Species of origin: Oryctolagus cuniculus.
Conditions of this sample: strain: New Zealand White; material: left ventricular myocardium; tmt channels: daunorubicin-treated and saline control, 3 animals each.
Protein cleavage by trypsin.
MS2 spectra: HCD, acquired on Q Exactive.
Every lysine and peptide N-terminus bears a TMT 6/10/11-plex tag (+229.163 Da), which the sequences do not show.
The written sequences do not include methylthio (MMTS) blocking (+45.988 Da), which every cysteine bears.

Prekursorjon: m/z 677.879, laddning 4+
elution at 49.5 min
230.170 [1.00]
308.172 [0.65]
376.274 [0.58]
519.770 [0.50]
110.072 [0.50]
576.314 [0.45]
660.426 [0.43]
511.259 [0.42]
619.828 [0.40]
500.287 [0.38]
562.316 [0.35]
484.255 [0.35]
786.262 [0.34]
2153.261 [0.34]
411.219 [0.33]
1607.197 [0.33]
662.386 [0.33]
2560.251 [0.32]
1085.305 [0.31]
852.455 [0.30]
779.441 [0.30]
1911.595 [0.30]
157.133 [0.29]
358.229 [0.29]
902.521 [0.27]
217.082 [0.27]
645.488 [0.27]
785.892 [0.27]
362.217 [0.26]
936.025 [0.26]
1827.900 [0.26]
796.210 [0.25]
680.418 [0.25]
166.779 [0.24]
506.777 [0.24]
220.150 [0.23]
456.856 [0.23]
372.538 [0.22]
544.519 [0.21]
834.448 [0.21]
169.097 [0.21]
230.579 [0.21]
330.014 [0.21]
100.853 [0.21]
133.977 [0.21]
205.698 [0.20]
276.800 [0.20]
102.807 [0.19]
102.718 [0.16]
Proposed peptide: MRPHSEALSFPARPGGQGNIK
P(correct): 0.99
Mods: only the fixed ones
Molecular formula: C113[13C]8H196N34[15N]2O32S
Calculated monoisotopic mass: 2707.4746 Da
Bond coverage: 10 of 20
Protein's organism: Oryctolagus cuniculus
Measured neutral mass: 2707.487 Da
Peptide ends: one end was not made by the enzyme
Assignments: 230.17 tag ion, 376.27 y1, 519.77 b7++, 110.07 imm H, 576.31 b8++, 660.43 y4, 511.26 b7-NH3++, 619.83 b9++, 500.29 y8++, 484.26 b6++, 411.22 b5-NH3++, 662.39 y11++, 779.44 y13++, 902.52 y7, 936.03 y16++